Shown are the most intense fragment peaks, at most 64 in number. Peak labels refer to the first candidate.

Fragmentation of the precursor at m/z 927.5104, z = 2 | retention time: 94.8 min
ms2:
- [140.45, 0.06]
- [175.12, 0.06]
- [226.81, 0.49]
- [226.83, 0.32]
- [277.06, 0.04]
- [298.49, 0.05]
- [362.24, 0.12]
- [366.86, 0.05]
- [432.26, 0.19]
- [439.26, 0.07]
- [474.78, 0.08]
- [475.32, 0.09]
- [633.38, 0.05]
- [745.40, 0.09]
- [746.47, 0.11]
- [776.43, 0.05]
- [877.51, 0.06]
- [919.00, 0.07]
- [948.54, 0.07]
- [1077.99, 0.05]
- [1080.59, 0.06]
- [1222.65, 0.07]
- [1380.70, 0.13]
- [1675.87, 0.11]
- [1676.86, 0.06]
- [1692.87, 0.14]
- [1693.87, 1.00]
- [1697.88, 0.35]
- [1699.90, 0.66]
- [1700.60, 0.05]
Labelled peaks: 175.12 y1 +R, 432.26 y4 +SVA, 362.24 b1 +[+304.2071]-G, 475.32 b2 +L, 633.38 b4 +GT, 746.47 b5 +L, 877.51 b6 +M, 948.54 b7 +A, 919.00 parent-NH3++
Proposed peptides:
#1 [+304.2071]-GLGTLMAMTLESVAR	secure, 99%
Modified residues: a TMTpro tag on the N-terminus; Calculated monoisotopic mass: 1853.0075 Da; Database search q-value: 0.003; Stretches of unproven order: G3-T4, M8-E11, S12-A14

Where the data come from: The peptides result from digestion with trypsin. The instrument used was Orbitrap Fusion Lumos.